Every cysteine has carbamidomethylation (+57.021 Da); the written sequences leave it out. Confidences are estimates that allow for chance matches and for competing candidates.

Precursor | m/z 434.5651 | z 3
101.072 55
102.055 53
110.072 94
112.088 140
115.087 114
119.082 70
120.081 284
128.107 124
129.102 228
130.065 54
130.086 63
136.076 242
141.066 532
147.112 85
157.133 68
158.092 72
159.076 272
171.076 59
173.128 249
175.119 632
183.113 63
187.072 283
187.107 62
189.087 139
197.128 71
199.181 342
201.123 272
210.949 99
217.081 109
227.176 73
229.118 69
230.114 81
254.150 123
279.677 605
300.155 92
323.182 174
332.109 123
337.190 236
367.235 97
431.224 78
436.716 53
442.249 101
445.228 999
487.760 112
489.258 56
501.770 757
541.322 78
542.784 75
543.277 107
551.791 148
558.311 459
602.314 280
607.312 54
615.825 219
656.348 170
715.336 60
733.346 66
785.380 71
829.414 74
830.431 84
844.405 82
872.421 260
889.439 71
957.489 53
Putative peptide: ADLISEDVQRR, secure
Modifications: none
Monoisotopic mass: 1300.6735 Da
Mass error: -0.0 ppm
Cleavages seen: 7 of 10
From protein: Rho guanine nucleotide exchange factor 1 (ARHGEF1, Q92888)
Protein's organism: Homo sapiens
Residues whose order the peaks leave open: S5-E6, V8-R10
Interpreted peaks: 445.228 -> y7^2, 501.770 -> y8^2, 175.119 -> y1, 279.677 -> y4^2, 558.311 -> y9^2, 199.181 -> int LI-CO, 187.072 -> b2, 201.123 -> int IS, 159.076 -> a2, 872.421 -> y7-NH3, 173.128 -> int IS-CO, 337.190 -> y5^2, 615.825 -> y10^2, 656.348 -> y5-NH3, 112.088 -> immonium R-NH3, 189.087 -> int SE-CO, 332.109 -> int SED, 217.081 -> int SE, 442.249 -> y3-NH3, 300.155 -> b3, 541.322 -> y4-NH3, 227.176 -> int LI, 158.092 -> y1-NH3, 229.118 -> int DL, 183.113 -> int IS-H2O, 101.072 -> immonium Q, 607.312 -> y10-NH3^2, 102.055 -> immonium E, 436.716 -> y7-NH3^2

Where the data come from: The sample was sourced from Homo sapiens. The sample: material: peripheral blood mononuclear cells; treatment: inflammatory stimulation plus dexamethasone; extract: cytoplasmic proteins. Proteins were proteolysed with trypsin. Fragmentation technique: HCD.